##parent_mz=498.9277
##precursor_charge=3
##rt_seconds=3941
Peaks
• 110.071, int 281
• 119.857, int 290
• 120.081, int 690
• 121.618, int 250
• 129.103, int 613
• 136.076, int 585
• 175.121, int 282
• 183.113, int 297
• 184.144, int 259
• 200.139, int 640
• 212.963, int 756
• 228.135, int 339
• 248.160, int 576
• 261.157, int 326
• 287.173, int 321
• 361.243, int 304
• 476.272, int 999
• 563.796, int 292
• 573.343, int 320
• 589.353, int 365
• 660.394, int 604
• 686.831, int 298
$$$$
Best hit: NIDYETVAIN(+0.98)LTK
Certainty: 0.99
Modifications: deamidation on N10
Chemical formula: C66H107N15O24
Theoretical neutral mass: 1493.7613 Da
Share of listed intensity explained: 52%
Bonds covered: 6 of 12
Protein match: Maleylacetoacetate isomerase (GSTZ1, A0AAA9TXU3)
Protein positions: 147-159
Residues the ladder does not order: N1-I2, D3-V7, T12-K13
Assigned peaks: y1-H2O+ (129.103), immonium Y (136.076), a2+ (200.139), b2+ (228.135), y2+ (248.160), y3+ (361.243), y4+ (476.272), y5+ (589.353), y6+ (660.394)

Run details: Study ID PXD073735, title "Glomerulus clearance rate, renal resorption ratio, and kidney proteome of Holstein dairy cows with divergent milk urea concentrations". Sample species: Bos taurus. The sample: strain: German Holstein; material: kidney cortex and medulla; medium: total mixed ration, 15% crude protein. Protein digestion was performed with trypsin. MS/MS acquired on Q Exactive HF.